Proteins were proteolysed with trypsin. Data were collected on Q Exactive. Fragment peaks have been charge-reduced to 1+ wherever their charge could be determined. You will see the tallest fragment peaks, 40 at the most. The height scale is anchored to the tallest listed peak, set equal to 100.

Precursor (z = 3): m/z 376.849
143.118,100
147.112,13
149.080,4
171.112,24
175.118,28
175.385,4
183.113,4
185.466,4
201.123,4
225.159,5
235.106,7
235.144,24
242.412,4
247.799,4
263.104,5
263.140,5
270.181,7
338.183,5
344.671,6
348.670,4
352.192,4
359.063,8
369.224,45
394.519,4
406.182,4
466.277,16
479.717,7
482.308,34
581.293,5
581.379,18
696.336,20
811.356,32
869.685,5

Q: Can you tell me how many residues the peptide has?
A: Number of residues: 9.

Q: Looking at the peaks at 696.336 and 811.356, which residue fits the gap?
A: The peaks are 115.020 apart, matching aspartate (D) with residue mass 115.027.

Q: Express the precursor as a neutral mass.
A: The expression (m/z − 1.00728) × 3 evaluates to 1127.525 Da.

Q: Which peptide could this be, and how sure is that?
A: GLFDDDYRK [very strong]

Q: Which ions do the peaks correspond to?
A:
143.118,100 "a2"
147.112,13 "y1"
149.080,4 "?"
171.112,24 "b2"
175.118,28 "?"
175.385,4 "?"
183.113,4 "?"
185.466,4 "?"
201.123,4 "?"
225.159,5 "?"
235.106,7 "FD-CO internal"
235.144,24 "?"
242.412,4 "?"
247.799,4 "?"
263.104,5 "FD internal"
263.140,5 "?"
270.181,7 "?"
338.183,5 "?"
344.671,6 "?"
348.670,4 "y5++"
352.192,4 "?"
359.063,8 "?"
369.224,45 "?"
394.519,4 "?"
406.182,4 "y6++"
466.277,16 "y3"
479.717,7 "y7++"
482.308,34 "?"
581.293,5 "?"
581.379,18 "?"
696.336,20 "y5"
811.356,32 "y6"
869.685,5 "?"

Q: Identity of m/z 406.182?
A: m/z 406.182 represents y6++, namely the last 6 residues (DDDYRK), charge 2+.